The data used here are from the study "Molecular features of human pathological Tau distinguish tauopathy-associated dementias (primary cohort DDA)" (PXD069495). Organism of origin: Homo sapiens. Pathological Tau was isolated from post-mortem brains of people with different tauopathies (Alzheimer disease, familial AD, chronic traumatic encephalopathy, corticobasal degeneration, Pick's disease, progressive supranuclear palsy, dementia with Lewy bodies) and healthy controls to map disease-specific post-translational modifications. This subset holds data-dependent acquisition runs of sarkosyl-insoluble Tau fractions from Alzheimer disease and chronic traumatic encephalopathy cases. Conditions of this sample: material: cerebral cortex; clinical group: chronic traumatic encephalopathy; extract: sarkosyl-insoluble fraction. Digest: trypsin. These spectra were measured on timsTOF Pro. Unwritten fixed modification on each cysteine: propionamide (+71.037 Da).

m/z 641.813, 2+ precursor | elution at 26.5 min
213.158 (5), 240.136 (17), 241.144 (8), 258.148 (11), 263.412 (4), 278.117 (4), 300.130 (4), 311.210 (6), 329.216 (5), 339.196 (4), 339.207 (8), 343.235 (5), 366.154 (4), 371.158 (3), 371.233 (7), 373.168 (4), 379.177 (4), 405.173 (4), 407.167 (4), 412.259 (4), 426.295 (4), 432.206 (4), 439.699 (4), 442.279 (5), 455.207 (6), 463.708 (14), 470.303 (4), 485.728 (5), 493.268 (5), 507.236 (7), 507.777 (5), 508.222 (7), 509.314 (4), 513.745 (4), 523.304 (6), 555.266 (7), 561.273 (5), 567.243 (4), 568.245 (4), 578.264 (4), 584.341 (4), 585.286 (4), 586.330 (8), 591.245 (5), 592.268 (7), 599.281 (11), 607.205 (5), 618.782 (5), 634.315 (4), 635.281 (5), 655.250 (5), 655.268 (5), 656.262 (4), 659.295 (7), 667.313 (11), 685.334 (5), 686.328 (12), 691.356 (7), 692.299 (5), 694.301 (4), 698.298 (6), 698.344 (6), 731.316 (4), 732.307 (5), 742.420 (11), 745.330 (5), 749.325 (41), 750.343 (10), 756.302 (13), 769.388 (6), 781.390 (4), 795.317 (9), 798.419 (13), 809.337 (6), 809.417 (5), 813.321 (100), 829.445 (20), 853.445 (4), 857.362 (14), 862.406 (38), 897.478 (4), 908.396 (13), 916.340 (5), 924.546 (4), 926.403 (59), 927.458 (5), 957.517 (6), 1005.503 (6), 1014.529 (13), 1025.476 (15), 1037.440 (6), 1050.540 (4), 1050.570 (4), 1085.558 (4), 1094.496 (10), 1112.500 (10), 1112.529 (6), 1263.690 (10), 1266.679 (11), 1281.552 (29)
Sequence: VASVLGTM(+15.99)EM(+15.99)GR [0.99]
Monoisotopic mass: 1281.6057 Da; Explained intensity: 45%; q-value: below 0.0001; Source protein: Aflatoxin B1 aldehyde reductase member 2 (AKR7A2, O43488); Location: 38-49; Taxon: Homo sapiens; Precursor neutral mass: 1281.611 Da
Explained peaks:
813.321,y(7)
926.403,y(8)
749.325,y(7)-CH4SO
862.406,y(8)-CH4SO
240.136,b(3)-H2O
1025.476,y(9)
463.708,y(8)^2+
908.396,y(8)-H2O
756.302,y(6)
258.148,b(3)
1094.496,y(10)-H2O
1112.500,y(10)
795.317,y(7)-H2O
339.207,b(4)-H2O
508.222,y(4)
592.268,y(11)^2+
692.299,y(6)-CH4SO
655.250,y(5)
470.303,b(5)
379.177,y(3)
509.314,b(6)-H2O
407.167,y(7)^2+